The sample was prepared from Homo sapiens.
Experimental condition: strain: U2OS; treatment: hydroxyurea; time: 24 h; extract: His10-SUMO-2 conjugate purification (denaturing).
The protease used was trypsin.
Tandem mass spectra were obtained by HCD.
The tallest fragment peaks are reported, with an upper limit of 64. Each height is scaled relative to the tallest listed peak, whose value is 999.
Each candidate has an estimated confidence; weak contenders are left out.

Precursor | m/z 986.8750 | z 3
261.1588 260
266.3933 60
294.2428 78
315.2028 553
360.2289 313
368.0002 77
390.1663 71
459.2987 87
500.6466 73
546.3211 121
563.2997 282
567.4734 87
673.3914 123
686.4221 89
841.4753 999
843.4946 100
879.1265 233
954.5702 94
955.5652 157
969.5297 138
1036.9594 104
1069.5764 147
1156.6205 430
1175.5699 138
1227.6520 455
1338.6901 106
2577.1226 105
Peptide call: FLVVLNFGDVGLSAGLQASDLPASASLPAK selected as M+1 (confidence 90%)
Backbone bonds with an ion: 11 of 29
Protein match: Amino acid transporter heavy chain SLC3A2 (SLC3A2, P08195)
Protein positions: 563-592
Order taken from the database: F1-L2, L5-N6, F7-Q17, P22-A23, S24-L27, P28-K30
Labelled peaks:
261.1588 260 b2
266.3933 60 none
294.2428 78 none
315.2028 553 y3
360.2289 313 b3
368.0002 77 none
390.1663 71 none
459.2987 87 b4
500.6466 73 none
546.3211 121 none
563.2997 282 none
567.4734 87 none
673.3914 123 y7
686.4221 89 b6
841.4753 999 y9
843.4946 100 none
879.1265 233 none
954.5702 94 y10
955.5652 157 y10 isotope
969.5297 138 none
1036.9594 104 none
1069.5764 147 y11
1156.6205 430 y12
1175.5699 138 none
1227.6520 455 y13
1338.6901 106 y14-17
2577.1226 105 none